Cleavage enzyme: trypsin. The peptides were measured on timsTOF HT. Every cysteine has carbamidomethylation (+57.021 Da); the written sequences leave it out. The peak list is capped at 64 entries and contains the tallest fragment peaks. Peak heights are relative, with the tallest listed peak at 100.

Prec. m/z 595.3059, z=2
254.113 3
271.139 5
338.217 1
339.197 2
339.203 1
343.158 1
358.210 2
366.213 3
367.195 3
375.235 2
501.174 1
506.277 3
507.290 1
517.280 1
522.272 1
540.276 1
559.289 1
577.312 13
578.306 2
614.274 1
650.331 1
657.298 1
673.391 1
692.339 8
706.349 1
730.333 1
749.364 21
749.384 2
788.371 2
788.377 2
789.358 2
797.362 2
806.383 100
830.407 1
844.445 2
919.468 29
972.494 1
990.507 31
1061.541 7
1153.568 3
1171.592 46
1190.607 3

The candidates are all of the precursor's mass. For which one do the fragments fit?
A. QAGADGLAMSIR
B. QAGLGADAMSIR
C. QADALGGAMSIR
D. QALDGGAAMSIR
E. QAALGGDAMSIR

E, namely QAALGGDAMSIR.

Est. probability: 99%
Ion assignments: 806.383 = y8, 990.507 = y10, 919.468 = y9, 749.364 = y7, 577.312 = y5, 692.339 = y6, 1061.541 = y11, 271.139 = b3, 366.213 = b4-H2O, 367.195 = b4-NH3, 506.277 = y4, 254.113 = b3-NH3, 375.235 = y3, 789.358 = y8-NH3, 788.371 = y8-H2O, 797.362 = b9-H2O, 358.210 = y3-NH3, 972.494 = y10-H2O, 522.272 = y11-H2O^2